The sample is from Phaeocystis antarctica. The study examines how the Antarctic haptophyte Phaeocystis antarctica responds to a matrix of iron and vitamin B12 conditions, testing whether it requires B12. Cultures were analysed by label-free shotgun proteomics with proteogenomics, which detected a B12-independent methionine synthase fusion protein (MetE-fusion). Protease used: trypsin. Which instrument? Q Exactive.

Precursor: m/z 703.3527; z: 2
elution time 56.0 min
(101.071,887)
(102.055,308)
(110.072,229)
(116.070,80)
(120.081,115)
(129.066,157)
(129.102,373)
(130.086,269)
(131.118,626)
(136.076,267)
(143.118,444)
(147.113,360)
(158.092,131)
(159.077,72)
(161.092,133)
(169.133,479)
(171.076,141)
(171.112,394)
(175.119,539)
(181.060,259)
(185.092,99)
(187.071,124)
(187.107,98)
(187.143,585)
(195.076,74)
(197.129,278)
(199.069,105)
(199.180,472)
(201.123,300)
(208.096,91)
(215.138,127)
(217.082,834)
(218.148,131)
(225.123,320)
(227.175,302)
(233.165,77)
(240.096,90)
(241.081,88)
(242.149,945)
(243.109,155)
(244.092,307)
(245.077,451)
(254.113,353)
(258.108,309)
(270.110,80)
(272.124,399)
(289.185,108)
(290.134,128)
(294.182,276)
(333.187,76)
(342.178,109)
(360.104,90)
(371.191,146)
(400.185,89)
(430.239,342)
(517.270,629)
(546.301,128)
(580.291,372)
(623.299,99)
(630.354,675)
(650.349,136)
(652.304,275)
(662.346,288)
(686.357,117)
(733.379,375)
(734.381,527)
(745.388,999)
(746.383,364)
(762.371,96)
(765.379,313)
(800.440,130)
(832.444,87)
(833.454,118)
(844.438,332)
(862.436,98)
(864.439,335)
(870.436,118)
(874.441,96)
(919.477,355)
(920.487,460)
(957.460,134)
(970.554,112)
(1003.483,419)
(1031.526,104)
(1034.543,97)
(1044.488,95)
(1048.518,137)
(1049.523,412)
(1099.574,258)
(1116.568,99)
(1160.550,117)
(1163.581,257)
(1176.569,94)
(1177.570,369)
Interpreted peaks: 101.071: imm. Q, 102.055: imm. E, 129.102: y1-H2O, 130.086: y1-NH3, 147.113: y1, 161.092: a2, 171.076: b2-H2O, 201.123: y2-NH3, 218.148: y2, 272.124: b3-H2O, 289.185: y3, 290.134: b3, 546.301: y5, 745.388: y7, 874.441: y8, 1003.483: y9, 1116.568: y10
Putative peptide: TSTIEEAQAWAAK
Probability correct: 90%
Modifications: none; Monoisotopic mass: 1404.6885 Da; From protein: PH domain-containing protein (PANT1444_LOCUS19387, A0A7S0NEA3); Protein's organism: Phaeocystis antarctica